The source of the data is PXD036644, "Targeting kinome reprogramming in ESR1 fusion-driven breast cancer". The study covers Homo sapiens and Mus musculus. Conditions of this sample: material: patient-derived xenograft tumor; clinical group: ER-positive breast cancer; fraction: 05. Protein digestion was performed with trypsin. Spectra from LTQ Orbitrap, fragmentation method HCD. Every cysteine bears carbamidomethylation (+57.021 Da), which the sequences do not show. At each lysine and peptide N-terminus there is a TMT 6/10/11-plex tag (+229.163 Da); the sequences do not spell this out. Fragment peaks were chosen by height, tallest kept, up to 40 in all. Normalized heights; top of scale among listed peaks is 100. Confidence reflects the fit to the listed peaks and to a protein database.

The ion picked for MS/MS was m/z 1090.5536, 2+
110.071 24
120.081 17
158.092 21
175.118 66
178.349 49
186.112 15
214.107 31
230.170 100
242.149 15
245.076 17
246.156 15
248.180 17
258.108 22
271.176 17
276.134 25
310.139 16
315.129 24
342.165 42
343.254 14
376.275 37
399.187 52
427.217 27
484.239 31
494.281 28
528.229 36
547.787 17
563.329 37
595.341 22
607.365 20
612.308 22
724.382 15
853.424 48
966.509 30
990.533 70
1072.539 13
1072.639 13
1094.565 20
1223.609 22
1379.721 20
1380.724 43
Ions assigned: imm(H) = 110.071, cleaved tag = 230.170, y2-H2O = 258.108, b1 = 343.254, b3 = 595.341, b8^2 = 612.308, b4 = 724.382, b5 = 853.424, b6 = 966.509, b7 = 1094.565, b8 = 1223.609
Candidate: LHDEEIQELQAQIQEQ (high, 90%)
Modified residues: only the fixed ones
Monoisotopic mass: 2179.0960 Da
Precursor error: -1.5 ppm
Explained intensity: 29%
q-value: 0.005
From protein: Vimentin (Vim, P20152)
Neutral mass: 2179.093 Da
Specificity: one end was not made by the enzyme